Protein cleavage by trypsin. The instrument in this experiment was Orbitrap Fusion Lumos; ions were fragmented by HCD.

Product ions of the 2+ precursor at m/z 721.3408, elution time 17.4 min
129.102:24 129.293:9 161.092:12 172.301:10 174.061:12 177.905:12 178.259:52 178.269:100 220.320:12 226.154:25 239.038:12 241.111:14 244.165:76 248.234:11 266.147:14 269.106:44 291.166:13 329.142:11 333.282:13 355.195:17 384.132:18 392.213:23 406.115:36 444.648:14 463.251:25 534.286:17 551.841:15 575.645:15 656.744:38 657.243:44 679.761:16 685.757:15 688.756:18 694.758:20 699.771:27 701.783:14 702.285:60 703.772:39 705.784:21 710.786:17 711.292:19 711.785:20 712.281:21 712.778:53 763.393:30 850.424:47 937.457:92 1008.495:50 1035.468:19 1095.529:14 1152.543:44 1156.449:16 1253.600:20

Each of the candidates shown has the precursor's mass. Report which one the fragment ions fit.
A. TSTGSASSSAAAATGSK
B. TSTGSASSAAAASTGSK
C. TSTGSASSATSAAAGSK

Candidate A. The counts of b and y ions that match are 11 for A, 9 for B and 8 for C.

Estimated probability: 99%
Identified fragments: 291.166 y3, 392.213 y4, 463.251 y5, 534.286 y6, 763.393 y9, 850.424 y10, 937.457 y11, 1008.495 y12, 1095.529 y13, 1152.543 y14, 1253.600 y15, 129.102 y1-H2O, 329.142 b4-H2O, 161.092 a2